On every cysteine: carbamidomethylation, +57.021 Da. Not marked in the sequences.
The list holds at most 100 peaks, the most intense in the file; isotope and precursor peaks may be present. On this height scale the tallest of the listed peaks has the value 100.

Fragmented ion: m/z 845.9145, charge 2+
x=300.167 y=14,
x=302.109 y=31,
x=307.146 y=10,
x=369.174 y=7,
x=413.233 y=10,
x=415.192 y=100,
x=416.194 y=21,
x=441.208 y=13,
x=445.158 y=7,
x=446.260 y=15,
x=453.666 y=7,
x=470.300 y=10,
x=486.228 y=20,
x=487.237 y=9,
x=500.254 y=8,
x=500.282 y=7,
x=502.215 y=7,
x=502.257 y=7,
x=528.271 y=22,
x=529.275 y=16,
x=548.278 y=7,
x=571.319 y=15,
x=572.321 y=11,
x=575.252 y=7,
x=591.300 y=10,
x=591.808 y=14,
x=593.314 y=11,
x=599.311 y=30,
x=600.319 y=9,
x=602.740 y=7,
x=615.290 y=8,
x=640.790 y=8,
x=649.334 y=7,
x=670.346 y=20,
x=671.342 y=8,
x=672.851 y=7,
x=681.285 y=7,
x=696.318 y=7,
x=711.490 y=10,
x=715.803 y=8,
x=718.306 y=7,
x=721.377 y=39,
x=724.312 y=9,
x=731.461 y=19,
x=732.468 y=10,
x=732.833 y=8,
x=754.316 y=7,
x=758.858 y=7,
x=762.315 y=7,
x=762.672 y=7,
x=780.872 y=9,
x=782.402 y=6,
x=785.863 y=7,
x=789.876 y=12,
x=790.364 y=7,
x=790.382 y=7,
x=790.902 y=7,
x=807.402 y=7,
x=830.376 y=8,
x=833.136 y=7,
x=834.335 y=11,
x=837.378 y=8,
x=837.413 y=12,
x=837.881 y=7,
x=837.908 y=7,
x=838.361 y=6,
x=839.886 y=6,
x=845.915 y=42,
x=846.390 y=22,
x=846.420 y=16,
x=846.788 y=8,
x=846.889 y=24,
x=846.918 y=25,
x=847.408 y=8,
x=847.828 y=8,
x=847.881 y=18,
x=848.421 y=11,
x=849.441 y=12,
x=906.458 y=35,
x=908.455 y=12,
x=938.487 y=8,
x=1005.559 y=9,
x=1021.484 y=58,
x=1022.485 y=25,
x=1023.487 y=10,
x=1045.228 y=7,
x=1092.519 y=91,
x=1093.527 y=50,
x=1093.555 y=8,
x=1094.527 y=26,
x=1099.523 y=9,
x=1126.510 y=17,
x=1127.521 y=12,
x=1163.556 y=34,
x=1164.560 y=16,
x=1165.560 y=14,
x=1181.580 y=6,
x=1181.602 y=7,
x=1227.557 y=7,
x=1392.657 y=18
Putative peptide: LWDLAADGQQFGEIK 0.99
Formula: C77H115N19O24
Precursor error: -12.9 ppm
Explained intensity: 56%
Bond coverage: 9 of 14
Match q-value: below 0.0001
Neutral mass: 1689.814 Da
Order not fixed by the main ion series: L1-W2, Q10-F11, G12-K15
Assigned peaks: b3 at 415.192 | y10 at 1092.519 | y9 at 1021.484 | y10 isotope at 1093.527 | prec^2+ at 845.915 | y6 at 721.377 | y8 at 906.458 | y11 at 1163.556 | int WD at 302.109 | b5 at 599.311 | y10 2nd isotope at 1094.527 | prec^2+ 2nd isotope at 846.918 | y9 isotope at 1022.485 | b4 at 528.271 | b3 isotope at 416.194 | b6 at 670.346 | int WDLA at 486.228 | y11 isotope at 1164.560 | b4 isotope at 529.275 | prec^2+ isotope at 846.420 | a5 at 571.319 | y4 at 446.260 | b2 at 300.167 | y11 2nd isotope at 1165.560 | y7 at 849.441 | a5 isotope at 572.321 | y9 2nd isotope at 1023.487 | b5 isotope at 600.319 | b11-H2O at 1227.557 | a4 at 500.282

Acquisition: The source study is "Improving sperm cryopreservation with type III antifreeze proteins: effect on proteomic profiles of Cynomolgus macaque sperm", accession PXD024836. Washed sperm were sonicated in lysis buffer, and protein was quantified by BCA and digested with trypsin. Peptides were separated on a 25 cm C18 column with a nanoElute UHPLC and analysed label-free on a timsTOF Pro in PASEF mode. Experimental condition: organism: Macaca fascicularis; material: sperm. Digestion was done with trypsin. Instrument | timsTOF Pro.